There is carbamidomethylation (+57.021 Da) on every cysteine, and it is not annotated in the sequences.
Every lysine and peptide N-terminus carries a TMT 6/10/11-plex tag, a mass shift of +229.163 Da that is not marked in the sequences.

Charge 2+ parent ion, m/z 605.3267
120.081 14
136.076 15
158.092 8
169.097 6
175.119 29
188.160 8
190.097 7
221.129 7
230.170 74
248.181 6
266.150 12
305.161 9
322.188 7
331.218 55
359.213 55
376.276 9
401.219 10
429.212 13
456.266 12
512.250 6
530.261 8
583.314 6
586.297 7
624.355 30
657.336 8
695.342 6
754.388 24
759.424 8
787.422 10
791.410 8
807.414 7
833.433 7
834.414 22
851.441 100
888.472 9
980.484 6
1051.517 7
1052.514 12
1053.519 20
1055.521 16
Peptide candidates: {"EPPAYTFR": "99%"}
Elemental formula: C54[13C]4H85N12[15N]O15
Calculated monoisotopic mass: 1208.6393 Da
Precursor error: -0.3 ppm
Share of listed intensity explained: 79%
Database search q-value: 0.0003
Precursor neutral mass: 1208.639 Da
Residues the ladder does not order: none
Peak assignments:
mz,ion
120.081,F immonium
136.076,Y immonium
158.092,y1-NH3
169.097,int PA
175.119,y1
230.170,intact tag
266.150,int PPA
305.161,y2-NH3
322.188,y2
331.218,a1
359.213,b1
429.212,int PPAY
456.266,b2
530.261,int PPAYT
586.297,y4
624.355,b4
657.336,y5
754.388,y6
759.424,a5
787.422,b5
833.433,y7-H2O
834.414,y7-NH3
851.441,y7
888.472,b6

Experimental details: organism=Homo sapiens. Sample details: material: lung tissue; clinical group: never-smoker lung adenocarcinoma without EGFR or ALK alteration; extract: tryptic peptides, high-pH reversed-phase fraction, global proteome; fraction: 8. Protease: trypsin. Instrument: Q Exactive (fragmentation by HCD).